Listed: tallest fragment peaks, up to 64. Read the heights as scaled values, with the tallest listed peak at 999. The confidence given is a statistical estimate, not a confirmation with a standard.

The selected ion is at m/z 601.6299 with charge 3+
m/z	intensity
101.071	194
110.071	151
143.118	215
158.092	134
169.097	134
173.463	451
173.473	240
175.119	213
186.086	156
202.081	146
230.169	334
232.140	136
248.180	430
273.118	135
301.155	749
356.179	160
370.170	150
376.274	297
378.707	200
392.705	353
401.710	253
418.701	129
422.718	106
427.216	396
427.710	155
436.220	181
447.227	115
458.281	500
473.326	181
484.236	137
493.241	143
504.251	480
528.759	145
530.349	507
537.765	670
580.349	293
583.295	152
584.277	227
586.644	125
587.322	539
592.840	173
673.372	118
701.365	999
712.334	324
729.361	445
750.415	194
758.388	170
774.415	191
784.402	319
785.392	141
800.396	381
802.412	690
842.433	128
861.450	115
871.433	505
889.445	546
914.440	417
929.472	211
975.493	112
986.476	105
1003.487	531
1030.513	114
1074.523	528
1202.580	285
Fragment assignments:
- y1, 175.119
- y2, 232.140
- y4, 447.227
- y5, 504.251
- y6++, 301.155
- y7, 729.361
- y8, 800.396
- y9, 914.440
- b2, 458.281
- b3, 587.322
- b4, 701.365
- b5, 802.412
- b6, 889.445
- b7, 1003.487
- b8, 1074.523
- b9, 1202.580
- y1-NH3, 158.092
- y6-H2O, 583.295
- y6-NH3, 584.277
- y7-NH3, 712.334
- y7-H2O++, 356.179
- b5-H2O, 784.402
- b5-NH3, 785.392
- b6-H2O, 871.433
- a4, 673.372
- a5, 774.415
- a6, 861.450
- a7, 975.493
- NA internal, 186.086
- SN internal, 202.081
- SNA internal, 273.118
- QPGS internal, 370.170
- immonium Q, 101.071
- cleaved tag, 230.169
Possible sequences:
#1 [TMT6plex]-LDENTSNAQPGSQGR (secure, 99%)
Modifications: a TMT 6/10/11-plex tag on the N-terminus
Theoretical neutral mass: 1801.8758 Da
Share of listed intensity explained: 62%
Backbone bonds with an ion: 12 of 14
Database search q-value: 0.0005
Source protein: Dedicator of cytokinesis protein 1 (CTHT_0015580, G0S212)
Position in protein: 739-753
Protein's organism: Chaetomium thermophilum
Residues whose order the peaks leave open: L1-D2, S12-Q13

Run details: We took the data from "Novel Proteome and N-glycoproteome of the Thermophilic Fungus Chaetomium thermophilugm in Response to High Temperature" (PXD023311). The sample under study is from Thermochaetoides thermophila. Recorded for this sample: strain: CGMCC 3.17990; material: mycelium; medium: CCM medium; time: 3 days growth; temperature: 30, 50 and 55 °C mixed in one TMT set; fraction: 5. Peptides were produced with trypsin as the protease. The fragmentation method was HCD, and the measurements were made on Q Exactive Plus.